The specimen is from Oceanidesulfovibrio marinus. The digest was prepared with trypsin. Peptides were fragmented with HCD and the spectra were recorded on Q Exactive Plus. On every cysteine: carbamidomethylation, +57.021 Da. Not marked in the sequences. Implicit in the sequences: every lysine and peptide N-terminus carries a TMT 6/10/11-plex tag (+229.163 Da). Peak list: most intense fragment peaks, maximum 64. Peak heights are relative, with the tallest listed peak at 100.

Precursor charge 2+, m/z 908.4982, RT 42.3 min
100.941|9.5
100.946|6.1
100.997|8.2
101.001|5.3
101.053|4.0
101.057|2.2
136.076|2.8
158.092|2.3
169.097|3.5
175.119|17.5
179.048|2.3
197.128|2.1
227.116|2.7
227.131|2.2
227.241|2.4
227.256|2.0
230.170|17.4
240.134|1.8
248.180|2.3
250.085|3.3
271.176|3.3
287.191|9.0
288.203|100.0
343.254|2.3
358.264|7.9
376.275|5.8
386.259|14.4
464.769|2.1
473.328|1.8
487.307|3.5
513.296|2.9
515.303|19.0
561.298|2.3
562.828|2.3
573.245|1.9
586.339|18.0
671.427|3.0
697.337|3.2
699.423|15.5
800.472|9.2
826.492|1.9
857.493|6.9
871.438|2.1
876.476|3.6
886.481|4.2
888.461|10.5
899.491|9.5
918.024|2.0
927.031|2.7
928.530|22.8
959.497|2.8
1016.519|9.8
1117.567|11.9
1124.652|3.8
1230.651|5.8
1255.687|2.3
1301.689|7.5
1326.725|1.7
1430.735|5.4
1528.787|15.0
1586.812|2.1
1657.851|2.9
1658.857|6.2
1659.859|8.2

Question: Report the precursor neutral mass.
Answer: (m/z − 1.00728) × 2 = 1814.982 Da.

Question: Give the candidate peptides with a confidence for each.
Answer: GVEALTGAPVMASDLR
Est. probability: 99%
Alternative assignments: none close

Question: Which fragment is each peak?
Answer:
ion	m/z
y1-NH3+	158.09
AP internal	169.10
y1+	175.12
PV internal	197.13
cleaved tag	230.17
y2-NH3+	271.18
b1+	287.19
y2+	288.20
a2+	358.26
b2+	386.26
a3+	487.31
b3+	515.30
y5+	561.30
b4+	586.34
a5+	671.43
b5+	699.42
b6+	800.47
b7+	857.49
y8-NH3+	871.44
y8+	888.46
parent-H2O++	899.49
b8+	928.53
y9+	959.50
y10+	1016.52
y11+	1117.57
b10+	1124.65
y12+	1230.65
b11+	1255.69
y13+	1301.69
b12+	1326.73
y14+	1430.74
b14+	1528.79

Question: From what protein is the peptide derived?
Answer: UDP-N-acetylglucosamine 1-carboxyvinyltransferase (murA, A0ABX6NIE7), residues 358 to 373.

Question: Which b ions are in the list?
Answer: b1, b2, b3, b4, b5, b6, b7, b8, b10, b11, b12 and b14.

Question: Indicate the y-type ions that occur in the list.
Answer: y1, y2, y5, y8, y9, y10, y11, y12, y13 and y14.